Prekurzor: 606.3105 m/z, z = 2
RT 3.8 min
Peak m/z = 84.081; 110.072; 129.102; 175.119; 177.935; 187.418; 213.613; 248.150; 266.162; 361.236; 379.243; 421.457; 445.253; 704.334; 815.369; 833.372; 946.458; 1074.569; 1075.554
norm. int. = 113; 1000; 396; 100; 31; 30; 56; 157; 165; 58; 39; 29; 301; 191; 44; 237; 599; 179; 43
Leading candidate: HKLESGDAAQR (confident, 99%)
Modified residues: none; Chemical formula: C49H82N18O18; Calculated mass: 1210.6054 Da; Error: +0.8 ppm; Share of listed intensity explained: 84%; Cleavages seen: 6 of 10; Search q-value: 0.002; Source protein: Phosphoenolpyruvate carboxylase (SAMN04488557_3110, A0A1I7NRU6); Observed mass: 1210.606 Da; Stretches of unproven order: S5-D7, A8-Q10
Assigned peaks: 84.081 = immonium K-NH3, 110.072 = immonium H, 175.119 = y(1)+, 248.150 = b(2)-H2O+, 266.162 = b(2)+, 361.236 = b(3)-H2O+, 379.243 = b(3)+, 445.253 = y(4)+, 704.334 = y(7)+, 815.369 = y(8)-H2O+, 833.372 = y(8)+, 946.458 = y(9)+, 1074.569 = y(10)+

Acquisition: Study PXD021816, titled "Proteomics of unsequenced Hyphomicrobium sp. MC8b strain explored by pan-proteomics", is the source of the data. In terms of species, the sample is from Hyphomicrobium sp. MC8b. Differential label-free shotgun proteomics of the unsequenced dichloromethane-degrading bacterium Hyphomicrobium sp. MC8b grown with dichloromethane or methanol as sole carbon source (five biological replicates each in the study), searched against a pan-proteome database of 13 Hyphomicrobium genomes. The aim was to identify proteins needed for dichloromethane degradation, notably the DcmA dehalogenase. Sample conditions: strain: MC8b; material: cells; medium: mineral minimal medium; time: exponential phase; genome: PRJEB40967. The proteins had been digested by trypsin. Instrument for these spectra: Q Exactive HF.